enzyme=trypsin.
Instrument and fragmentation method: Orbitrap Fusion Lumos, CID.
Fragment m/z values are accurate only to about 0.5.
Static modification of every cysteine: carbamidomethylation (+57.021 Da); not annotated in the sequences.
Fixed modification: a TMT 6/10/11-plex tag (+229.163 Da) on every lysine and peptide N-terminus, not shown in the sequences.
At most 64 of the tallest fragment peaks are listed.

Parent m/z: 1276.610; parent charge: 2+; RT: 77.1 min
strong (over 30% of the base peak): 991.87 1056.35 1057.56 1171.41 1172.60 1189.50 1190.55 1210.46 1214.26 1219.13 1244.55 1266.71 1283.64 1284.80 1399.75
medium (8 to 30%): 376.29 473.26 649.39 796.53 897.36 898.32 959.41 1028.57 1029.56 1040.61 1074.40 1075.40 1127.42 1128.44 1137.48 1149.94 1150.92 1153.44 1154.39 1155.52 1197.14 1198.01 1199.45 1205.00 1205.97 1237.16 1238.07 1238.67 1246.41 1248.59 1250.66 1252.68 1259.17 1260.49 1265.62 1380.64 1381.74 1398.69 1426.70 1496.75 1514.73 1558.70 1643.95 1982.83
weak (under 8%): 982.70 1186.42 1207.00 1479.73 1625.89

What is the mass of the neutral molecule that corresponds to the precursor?
2551.205 Da, from (m/z − 1.00728) × 2.

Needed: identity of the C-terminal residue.
Lysine, written K.

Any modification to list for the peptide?
Yes, specifically phosphorylation on S6.

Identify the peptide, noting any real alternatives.
AGDRNS(ph)EDDGVVMTFSSVK
ID confidence: 99%

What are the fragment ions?
376.29 (y1), 649.39 (y4), 796.53 (y5), 897.36 (y6), 1028.57 (y7), 1127.42 (y8), 1283.64 (y10), 1398.69 (y11), 1040.61 (y16^2+), 473.26 (b3), 1154.39 (b8), 1265.62 (y10-18), 1380.64 (y11-18), 1381.74 (y11-17), 1625.89 (y13-17), 991.87 (y16-98^2+), 1056.35 (b8-98), 1137.48 (b8-17), 1171.41 (b9-98), 1426.70 (b12-98), 1496.75 (y12-17 or a12), 1128.44 (y8 M+1), 1155.52 (b8 M+1)

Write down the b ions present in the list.
b3 and b8.

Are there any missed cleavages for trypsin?
Uncut after R4; total 1.

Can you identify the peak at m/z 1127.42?
It is y8 at m/z 1127.42: the last 8 residues (VMTFSSVK), charge 1+.